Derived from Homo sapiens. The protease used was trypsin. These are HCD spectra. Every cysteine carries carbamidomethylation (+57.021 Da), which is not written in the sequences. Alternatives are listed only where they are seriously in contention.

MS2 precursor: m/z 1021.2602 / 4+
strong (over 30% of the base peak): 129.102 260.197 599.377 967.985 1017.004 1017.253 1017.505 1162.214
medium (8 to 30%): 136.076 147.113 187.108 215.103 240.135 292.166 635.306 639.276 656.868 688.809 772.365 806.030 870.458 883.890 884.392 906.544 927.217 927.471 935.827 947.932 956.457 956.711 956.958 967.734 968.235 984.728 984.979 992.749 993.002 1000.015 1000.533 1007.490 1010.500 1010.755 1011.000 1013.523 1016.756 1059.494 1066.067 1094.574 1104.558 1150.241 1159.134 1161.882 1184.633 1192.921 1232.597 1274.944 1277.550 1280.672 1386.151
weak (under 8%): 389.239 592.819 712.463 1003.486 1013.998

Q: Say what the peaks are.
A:
  147.113 y1
  260.197 y2
  389.239 y3
  599.377 y5
  712.463 y6
  906.544 y8
  1184.633 y10
  592.819 y10^2
  656.868 y11^2
  1066.067 y17^2
  1094.574 y18^2
  935.827 y23^3
  1192.921 y29^3
  967.734 y31^4
  215.103 b2
  635.306 b5
  772.365 b6
  1277.550 b10
  639.276 b10^2
  688.809 b11^2
  883.890 b14^2
  947.932 b15^2
  1059.494 b25^3
  1161.882 b28^3
  1274.944 b31^3
  129.102 y1-H2O
  187.108 a2
  1016.756 prec-H2O^4
  1017.004 prec-NH3^4
  292.166 int. YK
  136.076 imm Y
  884.392 b14^2 13C
  967.985 y31^4 13C
  968.235 y31^4 13C2
  1017.253 prec-NH3^4 13C
  1017.505 prec-NH3^4 13C2
  1162.214 b28^3 13C

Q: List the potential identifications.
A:
#1 DVYKEHFQDDVFNEKGWNYILEKYDGHLPIEIK, firm